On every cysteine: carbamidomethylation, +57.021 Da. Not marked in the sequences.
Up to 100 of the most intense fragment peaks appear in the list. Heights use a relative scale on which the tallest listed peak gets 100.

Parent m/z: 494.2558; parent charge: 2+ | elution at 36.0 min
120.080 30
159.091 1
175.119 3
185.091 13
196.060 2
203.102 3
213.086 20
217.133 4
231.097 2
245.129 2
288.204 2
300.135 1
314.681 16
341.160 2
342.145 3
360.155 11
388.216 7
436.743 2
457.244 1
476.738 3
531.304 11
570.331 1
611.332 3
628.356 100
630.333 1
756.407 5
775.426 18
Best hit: DPFPGWIR, probability 99%
Modified residues: none
Calculated mass: 986.4974 Da
Error: -0.4 ppm
Share of listed intensity explained: 93%
Source protein: Short chain dehydrogenase (FEAC_14400, A0A0D8FU45)
Location: 297-304
Protein's organism: Ferrimicrobium acidiphilum
Observed mass: 986.497 Da
Order not fixed by the main ion series: G5-W6
Annotation: [(120.080, "imm(F)"), (159.091, "imm(W)"), (175.119, "y1"), (185.091, "a2"), (213.086, "b2"), (217.133, "PF-CO internal"), (245.129, "PF internal"), (288.204, "y2"), (314.681, "y5^2"), (341.160, "PGW internal"), (342.145, "b3-H2O"), (360.155, "b3"), (388.216, "y6^2"), (436.743, "y7^2"), (531.304, "y4"), (611.332, "y5-NH3"), (628.356, "y5"), (775.426, "y6")]

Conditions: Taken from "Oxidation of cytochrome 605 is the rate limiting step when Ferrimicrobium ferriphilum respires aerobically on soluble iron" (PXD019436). The biological source of the sample is Ferrimicrobium acidiphilum DSM 19497. The protease used was trypsin. Mass spectrometer Orbitrap Fusion, fragmentation HCD.